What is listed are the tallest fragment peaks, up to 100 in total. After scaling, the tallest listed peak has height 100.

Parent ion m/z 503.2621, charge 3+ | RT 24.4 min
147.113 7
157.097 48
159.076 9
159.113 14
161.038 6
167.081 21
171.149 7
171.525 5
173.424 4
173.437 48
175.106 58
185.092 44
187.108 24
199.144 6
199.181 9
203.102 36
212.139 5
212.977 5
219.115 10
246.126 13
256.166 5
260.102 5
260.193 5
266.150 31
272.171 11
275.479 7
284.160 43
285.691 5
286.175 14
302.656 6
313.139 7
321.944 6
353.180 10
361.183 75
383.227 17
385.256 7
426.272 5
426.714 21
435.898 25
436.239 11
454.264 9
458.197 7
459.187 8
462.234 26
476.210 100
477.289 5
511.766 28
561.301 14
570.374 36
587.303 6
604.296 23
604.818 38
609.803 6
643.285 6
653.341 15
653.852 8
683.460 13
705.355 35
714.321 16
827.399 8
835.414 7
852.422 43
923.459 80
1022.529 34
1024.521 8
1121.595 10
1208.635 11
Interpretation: TTPSVVAFTKDGER
Chance of being right: 99%
Modified residues: none; Elemental formula: C65H106N18O23; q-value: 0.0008; Protein: Chaperone protein DnaK (dnaK, Q182E8); Location: 35-48; Protein's organism: Clostridioides difficile
Annotated peaks: 361.183 y3 +GER; 476.210 y4 +D; 302.656 y5++ +K; 705.355 y6 +T; 353.180 y6++; 852.422 y7 +F; 426.714 y7++; 923.459 y8 +A; 462.234 y8++; 1022.529 y9 +V; 511.766 y9++; 1121.595 y10 +V; 561.301 y10++; 1208.635 y11 +S; 604.818 y11++; 653.341 y12++ +P; 435.898 y12+++; 203.102 b2 +TT; 458.197 y4-H2O; 459.187 y4-NH3; 185.092 b2-H2O; 175.106 a2; 159.113 internal-SV-CO; 171.149 internal-VV-CO; 187.108 internal-SV; 199.144 internal-VV; 219.115 internal-AF; 266.150 internal-PSV-H2O; 284.160 internal-PSV; 286.175 internal-SVV; 383.227 internal-PSVV; 454.264 internal-PSVVA

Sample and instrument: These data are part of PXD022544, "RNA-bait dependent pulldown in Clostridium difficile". Species of origin: Clostridioides difficile 630. Experimental condition: strain: 630; material: cell lysate; extract: RNA-bait pull-down eluate (streptavidin beads). The proteins underwent trypsin digestion. Note that the data were acquired on Orbitrap Fusion with HCD fragmentation.